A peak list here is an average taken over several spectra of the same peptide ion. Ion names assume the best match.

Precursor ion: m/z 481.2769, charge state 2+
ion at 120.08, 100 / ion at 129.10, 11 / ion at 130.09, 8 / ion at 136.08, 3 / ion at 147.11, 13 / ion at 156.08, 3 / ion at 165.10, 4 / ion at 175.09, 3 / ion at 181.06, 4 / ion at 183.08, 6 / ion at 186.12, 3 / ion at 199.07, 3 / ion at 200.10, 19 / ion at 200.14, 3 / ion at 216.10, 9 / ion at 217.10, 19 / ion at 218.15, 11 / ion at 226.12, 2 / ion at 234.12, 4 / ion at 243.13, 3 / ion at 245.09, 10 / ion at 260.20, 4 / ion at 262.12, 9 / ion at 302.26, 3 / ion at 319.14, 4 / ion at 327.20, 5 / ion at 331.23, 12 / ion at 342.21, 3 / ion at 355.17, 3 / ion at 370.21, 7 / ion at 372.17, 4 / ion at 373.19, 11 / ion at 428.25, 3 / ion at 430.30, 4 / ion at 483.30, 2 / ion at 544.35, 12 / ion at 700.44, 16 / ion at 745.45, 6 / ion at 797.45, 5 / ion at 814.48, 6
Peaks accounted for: imm(F) (120.08); y7 (700.44); y1 (147.11); y3 (331.23); y5 (544.35); y1-H2O (129.10); y2 (218.15); b2-NH3 (245.09); b2 (262.12); y1-NH3 (130.09); int. GVNV (370.21); y8 (814.48); int. NVL (327.20); b3 (319.14); y4 (430.30); a2 (234.12); y2-H2O (200.14)
Plausible peptides:
- FNGVNVLAK 99%
PTMs: none | Protein: Flagellin (fliC, P04949) | Order not fixed by the main ion series: none

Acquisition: Sampled organism(s): Escherichia coli. Fragmentation | HCD.